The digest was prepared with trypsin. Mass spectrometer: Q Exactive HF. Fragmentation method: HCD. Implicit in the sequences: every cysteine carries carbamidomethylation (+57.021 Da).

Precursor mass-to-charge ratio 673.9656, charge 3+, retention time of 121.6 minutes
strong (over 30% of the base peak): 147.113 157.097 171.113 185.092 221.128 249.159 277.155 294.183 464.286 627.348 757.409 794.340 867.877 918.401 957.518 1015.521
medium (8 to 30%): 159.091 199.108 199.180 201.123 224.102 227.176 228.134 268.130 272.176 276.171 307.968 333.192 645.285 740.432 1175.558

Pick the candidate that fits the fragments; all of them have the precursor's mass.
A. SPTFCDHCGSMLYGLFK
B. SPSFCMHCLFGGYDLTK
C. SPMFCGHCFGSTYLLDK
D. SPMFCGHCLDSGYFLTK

(A)

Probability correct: 0.99
Peak labels: 147.113 y1, 157.097 a2, 171.113 internal-GL, 185.092 b2, 199.108 internal-PT, 268.130 b3-H2O, 276.171 y2-H2O, 277.155 y2-NH3, 294.183 y2, 464.286 y4, 627.348 y5, 740.432 y6, 794.340 y13++, 867.877 y14++, 918.401 y15++, 1015.521 y9, 1175.558 y10